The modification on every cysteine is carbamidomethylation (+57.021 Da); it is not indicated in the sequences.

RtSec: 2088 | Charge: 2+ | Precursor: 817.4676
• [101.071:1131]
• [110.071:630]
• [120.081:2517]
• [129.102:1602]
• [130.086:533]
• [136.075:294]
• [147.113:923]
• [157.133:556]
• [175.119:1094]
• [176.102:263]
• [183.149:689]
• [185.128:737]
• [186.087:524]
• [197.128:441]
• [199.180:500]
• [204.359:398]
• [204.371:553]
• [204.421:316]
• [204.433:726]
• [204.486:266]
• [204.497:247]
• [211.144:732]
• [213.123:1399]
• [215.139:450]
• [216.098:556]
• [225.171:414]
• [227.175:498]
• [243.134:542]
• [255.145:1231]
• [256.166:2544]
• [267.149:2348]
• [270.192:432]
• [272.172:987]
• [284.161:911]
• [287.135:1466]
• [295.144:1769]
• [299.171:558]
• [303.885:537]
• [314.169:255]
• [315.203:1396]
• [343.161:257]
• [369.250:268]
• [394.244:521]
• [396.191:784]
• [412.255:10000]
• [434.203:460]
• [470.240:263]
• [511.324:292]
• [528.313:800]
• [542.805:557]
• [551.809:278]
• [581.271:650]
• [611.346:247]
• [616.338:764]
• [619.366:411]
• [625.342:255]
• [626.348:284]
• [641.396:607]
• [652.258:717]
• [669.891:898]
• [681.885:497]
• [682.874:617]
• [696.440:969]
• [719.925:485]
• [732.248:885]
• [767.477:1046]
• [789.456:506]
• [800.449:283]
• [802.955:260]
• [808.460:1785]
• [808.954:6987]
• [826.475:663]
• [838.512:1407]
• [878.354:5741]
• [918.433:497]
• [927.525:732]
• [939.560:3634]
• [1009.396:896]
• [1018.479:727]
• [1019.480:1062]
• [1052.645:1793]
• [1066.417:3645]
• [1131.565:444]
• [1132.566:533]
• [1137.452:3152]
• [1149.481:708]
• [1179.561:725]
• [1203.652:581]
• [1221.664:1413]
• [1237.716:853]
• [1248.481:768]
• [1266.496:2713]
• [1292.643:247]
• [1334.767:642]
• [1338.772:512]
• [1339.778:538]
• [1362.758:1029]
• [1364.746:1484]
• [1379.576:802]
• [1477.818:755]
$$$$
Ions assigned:
  412.255 y4
  939.560 y10
  120.081 imm(F)
  267.149 a2
  1052.645 y11
  295.144 b2
  129.102 y1-H2O
  287.135 internal TGQ
  1221.664 b12
  838.512 y9
  315.203 y3
  101.071 imm(Q)
  767.477 y8
  696.440 y7
  147.113 y1
  669.891 y14^2+
  1237.716 y13
  396.191 b3
  581.271 b5
  1203.652 b12-H2O
  299.171 internal GQI
  1339.778 y14 M+1
  130.086 y1-NH3
  394.244 y4-H2O
  1338.772 y14
  434.203 internal FTGQ
  619.366 y13^2+
  511.324 y5
Peptide matches:
1) FFTGQITAAGKVPPAK with an M+1 precursor (fairly confident)
Mods: none | Molecular formula: C77H121N19O20 | Explained intensity: 39% | Neutral mass: 1632.921 Da (M+1 peak)
Probably co-isolated: RLPNNHIGISFIPR, charge 2, m/z 817.47; its peaks: y1 175.119, b2 270.192, y2 272.172, y7 789.456, b12 1362.758, y12 1364.746, y13 1477.818

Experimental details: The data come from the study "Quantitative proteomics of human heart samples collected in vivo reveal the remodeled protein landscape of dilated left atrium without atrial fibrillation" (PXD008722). This one is from Homo sapiens. Protein digestion was performed with trypsin. The measurements used Q Exactive as the mass spectrometer and HCD for fragmentation.